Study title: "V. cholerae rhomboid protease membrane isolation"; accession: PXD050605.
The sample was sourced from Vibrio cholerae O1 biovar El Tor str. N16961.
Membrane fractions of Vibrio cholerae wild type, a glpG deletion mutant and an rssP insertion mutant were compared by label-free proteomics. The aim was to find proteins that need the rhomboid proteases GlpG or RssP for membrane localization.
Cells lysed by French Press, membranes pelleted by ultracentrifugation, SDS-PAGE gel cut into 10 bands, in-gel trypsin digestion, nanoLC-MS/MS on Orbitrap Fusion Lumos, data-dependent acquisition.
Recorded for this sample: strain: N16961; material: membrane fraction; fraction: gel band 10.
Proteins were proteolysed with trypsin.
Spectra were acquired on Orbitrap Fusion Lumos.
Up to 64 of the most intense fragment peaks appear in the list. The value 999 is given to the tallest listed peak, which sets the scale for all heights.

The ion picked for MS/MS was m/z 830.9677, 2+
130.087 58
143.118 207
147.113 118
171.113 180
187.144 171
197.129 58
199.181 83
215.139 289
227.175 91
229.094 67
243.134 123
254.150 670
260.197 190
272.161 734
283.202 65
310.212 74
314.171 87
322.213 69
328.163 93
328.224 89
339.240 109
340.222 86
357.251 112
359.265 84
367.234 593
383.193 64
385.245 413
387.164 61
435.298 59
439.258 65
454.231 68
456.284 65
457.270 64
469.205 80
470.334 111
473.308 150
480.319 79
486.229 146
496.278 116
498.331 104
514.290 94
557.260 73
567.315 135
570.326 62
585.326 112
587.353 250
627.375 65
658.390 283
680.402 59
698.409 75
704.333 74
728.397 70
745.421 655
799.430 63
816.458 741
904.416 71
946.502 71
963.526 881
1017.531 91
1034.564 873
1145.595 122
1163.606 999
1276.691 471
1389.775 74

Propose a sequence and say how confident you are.
GITLLEAFASANNVLK
Certainty: almost certain, 99%

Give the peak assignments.
y(11)+: 1163.61
y(9)+: 963.53
y(10)+: 1034.56
y(8)+: 816.46
b(3)+: 272.16
b(3)-H2O+: 254.15
y(7)+: 745.42
b(4)-H2O+: 367.23
y(12)+: 1276.69
b(4)+: 385.25
internal-IT: 215.14
y(6)+: 658.39
y(5)+: 587.35
a(2)+: 143.12
y(2)+: 260.20
b(2)+: 171.11
internal-IT-CO: 187.14
y(4)+: 473.31
internal-LE: 243.13
y(11)-H2O+: 1145.60
y(1)+: 147.11
a(4)+: 357.25
a(5)+: 470.33
b(5)+: 498.33
internal-NNV: 328.16
y(10)-NH3+: 1017.53
internal-LL: 227.18
internal-ITL: 328.22
internal-LEA: 314.17
y(3)+: 359.27
internal-LL-CO: 199.18
b(5)-H2O+: 480.32
b(7)+: 698.41
y(13)+: 1389.78
internal-ITL-H2O: 310.21
y(9)-NH3+: 946.50
y(7)-NH3+: 728.40
internal-NN: 229.09
y(4)-NH3+: 456.28
b(6)+: 627.38
internal-TLLE: 457.27
y(8)-NH3+: 799.43
y(5)-NH3+: 570.33
internal-SANN: 387.16
b(7)-H2O+: 680.40
y(1)-NH3+: 130.09
internal-IT-H2O: 197.13

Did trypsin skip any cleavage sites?
Count: 0.

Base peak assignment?
The signal at m/z 1163.606 corresponds to y(11)+, namely the last 11 residues (EAFASANNVLK), charge 1+.

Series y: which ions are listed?
y1, y2, y3, y4, y5, y6, y7, y8, y9, y10, y11, y12 and y13.

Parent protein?
Cell division protein FtsZ (ftsZ, Q9KPH1), residues 176 to 191.